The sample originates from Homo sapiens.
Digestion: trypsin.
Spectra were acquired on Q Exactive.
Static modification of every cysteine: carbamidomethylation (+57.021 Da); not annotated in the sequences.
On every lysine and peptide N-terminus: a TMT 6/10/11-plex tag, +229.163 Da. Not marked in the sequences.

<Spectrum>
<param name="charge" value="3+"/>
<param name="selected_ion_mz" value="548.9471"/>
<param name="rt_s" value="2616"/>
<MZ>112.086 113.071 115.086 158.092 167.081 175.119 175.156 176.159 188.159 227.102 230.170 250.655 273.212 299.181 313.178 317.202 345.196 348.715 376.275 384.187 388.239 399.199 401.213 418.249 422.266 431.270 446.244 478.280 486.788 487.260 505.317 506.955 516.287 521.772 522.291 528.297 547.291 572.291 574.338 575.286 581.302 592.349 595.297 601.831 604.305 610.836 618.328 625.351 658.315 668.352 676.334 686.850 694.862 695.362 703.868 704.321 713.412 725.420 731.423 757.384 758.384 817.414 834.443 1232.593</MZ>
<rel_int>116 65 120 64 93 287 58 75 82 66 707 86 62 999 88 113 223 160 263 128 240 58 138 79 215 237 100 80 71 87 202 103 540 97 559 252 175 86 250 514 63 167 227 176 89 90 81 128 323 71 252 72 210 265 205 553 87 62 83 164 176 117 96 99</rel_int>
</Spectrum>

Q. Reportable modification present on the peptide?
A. Yes: phosphorylation on S7.

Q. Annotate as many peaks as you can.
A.
- y1 +K, 376.275
- y2 +E, 505.317
- b1 +D, 345.196
- b2 +T, 446.244
- b3 +E, 575.286
- b5 +EL, 817.414
- b6++ +R, 487.260
- y3-H3PO4, 574.338
- y5-H3PO4++, 422.266
- y6-H3PO4++, 486.788
- y8-H3PO4++, 601.831
- b7-H3PO4++, 521.772
- a1, 317.202
- a2, 418.249
- a3, 547.291
- p-H3PO4+++, 516.287
- imm(R-NH3), 112.086
- whole tag, 230.170

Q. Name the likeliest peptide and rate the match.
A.
- DTEELRS[Phospho]EK, 0.99